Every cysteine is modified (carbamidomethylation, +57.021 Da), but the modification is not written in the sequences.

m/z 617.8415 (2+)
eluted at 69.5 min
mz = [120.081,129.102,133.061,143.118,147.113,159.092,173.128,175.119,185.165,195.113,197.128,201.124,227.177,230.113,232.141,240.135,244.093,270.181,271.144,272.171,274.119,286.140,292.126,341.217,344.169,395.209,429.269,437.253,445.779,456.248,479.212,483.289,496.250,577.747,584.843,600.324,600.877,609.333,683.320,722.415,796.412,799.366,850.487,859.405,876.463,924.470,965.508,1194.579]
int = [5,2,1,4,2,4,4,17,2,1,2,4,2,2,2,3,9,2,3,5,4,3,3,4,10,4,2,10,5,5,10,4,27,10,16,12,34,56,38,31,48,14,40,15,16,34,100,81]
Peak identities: 175.12: y1; 232.14: y2; 395.21: y3; 496.25: y4; 609.33: y5; 722.42: y6; 850.49: y7; 965.51: y8; 270.18: b3; 143.12: a2; 456.25: internal LVDQ
Suggested sequence: GLVDQILTYGR, probability 0.99
Modifications: none
Theoretical neutral mass: 1233.6717 Da
Precursor mass error: -2.7 ppm
Intensity explained: 41%
From protein: PDZ domain-containing protein (CHLRE_12g498500v5, A0A2K3D3G2)
Location: 330-340
Taxon: Chlamydomonas reinhardtii
Precursor neutral mass: 1233.668 Da
Residues the ladder does not order: G1-V3

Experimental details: Sample species: Chlamydomonas reinhardtii. Cells disrupted with glass beads; membrane-enriched pellet solubilized in SDS/Laemmli, stacked in NuPAGE gel, in-gel trypsin digestion; nanoLC-MS/MS on a C18 column with 120-min gradient, Q Exactive HF, label-free. Sample conditions: material: cells, membrane-enriched pellet; treatment: control (UV-B blocked); time: 16 h; medium: High Salt Medium. The protease used was trypsin. The instrument in this experiment was Q Exactive HF.